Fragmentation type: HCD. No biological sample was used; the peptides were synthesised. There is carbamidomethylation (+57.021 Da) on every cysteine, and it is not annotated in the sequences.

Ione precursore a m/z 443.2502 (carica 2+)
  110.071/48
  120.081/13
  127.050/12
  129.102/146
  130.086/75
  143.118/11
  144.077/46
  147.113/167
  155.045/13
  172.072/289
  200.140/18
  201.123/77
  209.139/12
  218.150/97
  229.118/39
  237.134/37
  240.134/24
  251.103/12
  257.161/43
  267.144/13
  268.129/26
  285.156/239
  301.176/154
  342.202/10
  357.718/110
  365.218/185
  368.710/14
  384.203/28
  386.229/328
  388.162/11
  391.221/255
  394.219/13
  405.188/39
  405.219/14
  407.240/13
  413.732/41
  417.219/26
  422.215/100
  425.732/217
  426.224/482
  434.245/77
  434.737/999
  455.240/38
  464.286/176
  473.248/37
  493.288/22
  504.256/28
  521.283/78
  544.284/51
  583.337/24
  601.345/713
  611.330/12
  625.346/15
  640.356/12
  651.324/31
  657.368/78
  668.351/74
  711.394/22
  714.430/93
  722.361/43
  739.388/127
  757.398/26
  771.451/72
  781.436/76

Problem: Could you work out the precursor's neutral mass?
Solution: 884.486 Da; that is (m/z − 1.00728) times 2.

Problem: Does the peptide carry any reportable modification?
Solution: Nope.

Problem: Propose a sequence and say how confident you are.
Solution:
1. NGIHVFAK (0.99)

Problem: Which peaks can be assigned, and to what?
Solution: 110.071 [imm. H] | 120.081 [imm. F] | 129.102 [y1-H2O] | 130.086 [y1-NH3] | 144.077 [a2] | 147.113 [y1] | 155.045 [b2-NH3] | 172.072 [b2] | 200.140 [y2-H2O] | 201.123 [y2-NH3] | 209.139 [int. HV-CO] | 218.150 [y2] | 237.134 [int. HV] | 257.161 [a3] | 267.144 [b3-H2O] | 268.129 [b3-NH3] | 285.156 [b3] | 301.176 [y5^2+] | 357.718 [y6^2+] | 365.218 [y3] | 384.203 [int. HVF] | 386.229 [y7^2+] | 394.219 [a4] | 405.188 [b4-NH3] | 407.240 [int. GIHV] | 422.215 [b4] | 434.245 [parent-H2O^2+] | 434.737 [parent-NH3^2+] | 455.240 [int. HVFA] | 464.286 [y4] | 493.288 [a5] | 504.256 [b5-NH3] | 521.283 [b5] | 601.345 [y5] | 640.356 [a6] | 651.324 [b6-NH3] | 668.351 [b6] | 711.394 [a7] | 714.430 [y6] | 722.361 [b7-NH3] | 739.388 [b7] | 771.451 [y7]

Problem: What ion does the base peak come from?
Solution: m/z 434.737 is labelled parent-NH3^2+, which refers to the whole peptide after loss of ammonia.